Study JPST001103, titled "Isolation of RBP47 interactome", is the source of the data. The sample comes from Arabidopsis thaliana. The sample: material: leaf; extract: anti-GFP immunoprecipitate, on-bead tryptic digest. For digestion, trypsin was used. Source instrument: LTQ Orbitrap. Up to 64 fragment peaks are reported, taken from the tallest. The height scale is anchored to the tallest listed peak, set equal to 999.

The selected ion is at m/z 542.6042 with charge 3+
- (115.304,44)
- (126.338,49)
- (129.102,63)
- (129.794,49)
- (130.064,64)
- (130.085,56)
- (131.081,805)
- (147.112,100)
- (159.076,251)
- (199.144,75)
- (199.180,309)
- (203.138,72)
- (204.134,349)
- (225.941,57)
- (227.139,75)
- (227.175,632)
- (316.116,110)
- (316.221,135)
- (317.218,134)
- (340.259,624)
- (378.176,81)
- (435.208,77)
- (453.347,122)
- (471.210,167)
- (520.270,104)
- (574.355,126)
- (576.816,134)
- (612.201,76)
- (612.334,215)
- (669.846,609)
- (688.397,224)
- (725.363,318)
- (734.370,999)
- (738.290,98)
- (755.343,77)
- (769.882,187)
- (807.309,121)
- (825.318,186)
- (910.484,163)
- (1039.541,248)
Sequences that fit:
- SAEDAIESLNGTVIGK, carrying a sodium ion in place of a proton (+21.982 Da) at an undetermined site [highly likely, 90%]
Identified fragments: y1-H2O at 129.102, y1-NH3 at 130.085, a2 at 131.081, y1 at 147.112, b2 at 159.076, y2 at 204.134, y3 at 317.218, y10++ at 520.270, y6 at 574.355, y11++ at 576.816, y12++ at 612.334, y13++ at 669.846, y7 at 688.397, y14-H2O++ at 725.363, y14++ at 734.370, b7 at 738.290, y15++ at 769.882, b8-H2O at 807.309, b8 at 825.318, y10 at 1039.541